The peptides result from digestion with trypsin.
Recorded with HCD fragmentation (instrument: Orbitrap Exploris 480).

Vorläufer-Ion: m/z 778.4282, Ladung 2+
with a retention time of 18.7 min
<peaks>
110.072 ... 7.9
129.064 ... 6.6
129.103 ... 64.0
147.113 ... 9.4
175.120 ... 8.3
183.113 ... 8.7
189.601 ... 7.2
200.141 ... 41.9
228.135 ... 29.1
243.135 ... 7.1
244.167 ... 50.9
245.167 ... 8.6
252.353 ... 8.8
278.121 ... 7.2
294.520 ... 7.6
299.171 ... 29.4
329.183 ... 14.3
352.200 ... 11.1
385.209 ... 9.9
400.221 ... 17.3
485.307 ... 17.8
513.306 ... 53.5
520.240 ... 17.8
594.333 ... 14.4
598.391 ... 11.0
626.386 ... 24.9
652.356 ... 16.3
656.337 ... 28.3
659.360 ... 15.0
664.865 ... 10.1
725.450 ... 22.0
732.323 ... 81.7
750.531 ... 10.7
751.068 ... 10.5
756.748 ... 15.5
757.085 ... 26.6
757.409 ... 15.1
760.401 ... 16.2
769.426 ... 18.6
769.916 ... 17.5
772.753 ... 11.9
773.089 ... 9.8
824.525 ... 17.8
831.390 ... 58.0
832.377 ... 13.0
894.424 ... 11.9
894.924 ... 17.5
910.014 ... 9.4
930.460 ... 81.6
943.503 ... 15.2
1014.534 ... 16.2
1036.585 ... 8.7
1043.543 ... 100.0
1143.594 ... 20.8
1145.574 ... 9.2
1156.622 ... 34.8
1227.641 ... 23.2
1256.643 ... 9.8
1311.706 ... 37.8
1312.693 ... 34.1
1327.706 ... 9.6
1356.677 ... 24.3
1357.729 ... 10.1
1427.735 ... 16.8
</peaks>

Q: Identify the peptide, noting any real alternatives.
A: KAEAIIVVPDEESR [0.99]

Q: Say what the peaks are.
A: [(1043.54, "y9"), (732.32, "y6"), (930.46, "y8"), (831.39, "y7"), (513.31, "b5"), (200.14, "b2"), (1156.62, "y10"), (626.39, "b6"), (1227.64, "y11"), (725.45, "b7"), (769.43, "prec-H2O++"), (485.31, "a5"), (520.24, "y4"), (824.53, "b8"), (769.92, "prec-NH3++"), (400.22, "b4"), (1427.74, "y13"), (329.18, "b3"), (598.39, "a6"), (385.21, "internal AEAI"), (183.11, "b2-NH3"), (175.12, "y1")]

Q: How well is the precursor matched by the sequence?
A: Theoretical m/z = 778.4199, thus error = +10.6 ppm.

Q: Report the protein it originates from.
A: Valine--tRNA ligase (valS, A0A8S0XA20), residues 784 to 797.